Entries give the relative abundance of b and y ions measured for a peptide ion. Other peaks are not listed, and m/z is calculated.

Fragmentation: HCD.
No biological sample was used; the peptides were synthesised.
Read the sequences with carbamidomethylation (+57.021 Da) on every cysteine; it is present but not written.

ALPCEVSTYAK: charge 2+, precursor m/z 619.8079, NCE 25
185.128|4 <b2>
527.747|100 <y9(2+)>
797.404|2 <y7>
957.435|2 <y8>
1054.487|9 <y9>

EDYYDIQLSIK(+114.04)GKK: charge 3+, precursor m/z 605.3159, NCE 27
147.113|3 <y1>
245.077|9 <b2>
332.229|5 <y3>
387.745|4 <y6(2+)>
408.140|2 <b3>
444.287|4 <y7(2+)>
508.317|14 <y8(2+)>
564.859|28 <y9(2+)>
574.367|5 <y4>
622.372|100 <y10(2+)>
687.451|3 <y5>
703.904|84 <y11(2+)>
774.483|12 <y6>
785.435|29 <y12(2+)>
842.949|6 <y13(2+)>
887.567|10 <y7>
1015.626|5 <y8>

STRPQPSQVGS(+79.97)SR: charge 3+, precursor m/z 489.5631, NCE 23
189.087|8 <b2>
262.151|11 <y2>
285.653|29 <b5(2+)>
293.123|17 <y5(2+)>
334.180|20 <b6(2+)>
345.188|10 <b3>
377.696|61 <b7(2+)>
441.725|39 <b8(2+)>
449.195|35 <y8(2+)>
486.171|65 <y4>
491.259|33 <b9(2+)>
570.299|100 <b5>
585.239|76 <y5>
713.298|24 <y6>
754.384|16 <b7>
800.330|13 <y7>
882.443|36 <b8>
897.383|13 <y8>

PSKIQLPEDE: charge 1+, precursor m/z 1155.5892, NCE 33
148.060|2 <y1>
185.092|14 <b2>
263.087|4 <y2>
313.187|98 <b3>
392.130|4 <y3>
426.271|68 <b4>
489.183|88 <y4>
554.330|71 <b5>
602.267|21 <y5>
667.414|100 <b6>
764.466|3 <b7>
893.509|4 <b8>
1008.536|4 <b9>
1058.536|2 <y9>

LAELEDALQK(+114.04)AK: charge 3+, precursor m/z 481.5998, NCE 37
147.113|20 <y1>
185.128|75 <b2>
218.150|42 <y2>
294.677|2 <y4(2+)>
314.171|77 <b3>
351.219|4 <y5(2+)>
427.255|15 <b4>
460.288|100 <y3>
556.298|7 <b5>
588.346|56 <y4>
613.325|4 <b10(2+)>
671.325|14 <b6>
701.430|29 <y5>
742.362|5 <b7>
772.468|14 <y6>
887.495|20 <y7>
1016.537|13 <y8>
1129.621|4 <y9>

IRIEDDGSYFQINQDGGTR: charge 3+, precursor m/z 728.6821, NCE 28
175.119|4 <y1>
270.192|1 <b2>
276.167|2 <y2>
317.151|1 <y6(2+)>
333.188|3 <y3>
374.173|6 <y7(2+)>
390.210|22 <y4>
430.715|5 <y8(2+)>
443.717|3 <b8(2+)>
494.744|5 <y9(2+)>
505.237|24 <y5>
512.319|3 <b4>
525.249|5 <b9(2+)>
568.278|7 <y10(2+)>
598.783|8 <b10(2+)>
627.346|5 <b5>
633.295|24 <y6>
662.812|12 <b11(2+)>
719.354|5 <b12(2+)>
742.373|8 <b6>
747.338|100 <y7>
799.394|6 <b7>
840.405|3 <b14(2+)>
860.422|64 <y8>
886.427|38 <b8>
988.481|32 <y9>
1049.490|78 <b9>
1135.549|9 <y10>
1196.558|21 <b10>
1324.617|24 <b11>
1437.701|4 <b12>

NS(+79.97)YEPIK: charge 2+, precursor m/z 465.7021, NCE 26
147.113|58 <y1>
260.197|6 <y2>
282.049|18 <b2>
325.181|1 <y5(2+)>
357.250|100 <y3>
445.112|3 <b3>
486.292|30 <y4>
574.154|10 <b4>
649.356|33 <y5>
671.207|1 <b5>
784.291|1 <b6>
816.354|16 <y6>

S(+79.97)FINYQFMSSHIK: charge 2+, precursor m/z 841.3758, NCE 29
147.113|17 <y1>
260.197|11 <y2>
315.074|19 <b2>
397.256|11 <y3>
428.158|25 <b3>
571.320|31 <y5>
627.800|16 <y10(2+)>
684.342|29 <y11(2+)>
702.360|40 <y6>
705.264|13 <b5>
849.429|54 <y7>
977.487|43 <y8>
1140.551|59 <y9>
1254.594|100 <y10>

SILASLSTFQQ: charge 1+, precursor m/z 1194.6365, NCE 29
147.076|26 <y1>
201.123|31 <b2>
275.135|100 <y2>
314.207|73 <b3>
385.245|85 <b4>
422.203|43 <y3>
472.277|48 <b5>
523.251|25 <y4>
585.361|56 <b6>
610.283|30 <y5>

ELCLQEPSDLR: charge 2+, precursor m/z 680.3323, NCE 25
175.119|5 <y1>
243.134|8 <b2>
288.203|20 <y2>
403.165|29 <b3>
403.230|2 <y3>
422.712|2 <y7(2+)>
479.254|2 <y8(2+)>
490.262|3 <y4>
516.249|8 <b4>
559.269|32 <y9(2+)>
587.315|100 <y5>
615.811|2 <y10(2+)>
644.307|7 <b5>
716.357|69 <y6>
773.350|10 <b6>
844.416|61 <y7>
957.500|38 <y8>
1117.531|19 <y9>

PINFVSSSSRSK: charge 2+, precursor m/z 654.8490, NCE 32
147.113|4 <y1>
211.144|35 <b2>
325.187|46 <b3>
472.255|30 <b4>
477.278|5 <y4>
492.759|3 <y9(2+)>
538.280|3 <b10(2+)>
549.781|20 <y10(2+)>
564.310|7 <y5>
571.324|9 <b5>
606.323|6 <y11(2+)>
651.342|20 <y6>
738.374|100 <y7>
837.442|58 <y8>
984.511|38 <y9>
1098.554|90 <y10>
1211.638|10 <y11>

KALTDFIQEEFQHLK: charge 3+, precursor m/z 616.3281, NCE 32
147.113|18 <y1>
200.139|11 <b2>
260.197|11 <y2>
313.223|5 <b3>
336.695|6 <y5(2+)>
395.229|3 <b7(2+)>
397.256|24 <y3>
401.216|5 <y6(2+)>
414.271|3 <b4>
465.738|3 <y7(2+)>
523.779|2 <b9(2+)>
525.314|10 <y4>
529.298|24 <b5>
529.767|5 <y8(2+)>
586.309|6 <y9(2+)>
659.843|4 <y10(2+)>
672.383|27 <y5>
676.366|100 <b6>
767.880|6 <y12(2+)>
789.451|40 <b7>
794.394|5 <b13(2+)>
801.425|32 <y6>
824.422|8 <y13(2+)>
859.941|5 <y14(2+)>
917.509|9 <b8>
930.468|54 <y7>
1046.552|3 <b9>
1058.526|31 <y8>
1171.611|4 <y9>
1175.594|3 <b10>

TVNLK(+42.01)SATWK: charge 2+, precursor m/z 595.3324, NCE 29
147.113|15 <y1>
201.123|33 <b2>
315.166|19 <b3>
333.192|11 <y2>
428.250|6 <b4>
434.240|14 <y3>
438.253|7 <y7(2+)>
495.274|11 <y8(2+)>
505.277|8 <y4>
592.309|42 <y5>
762.414|46 <y6>
875.499|22 <y7>
989.541|100 <y8>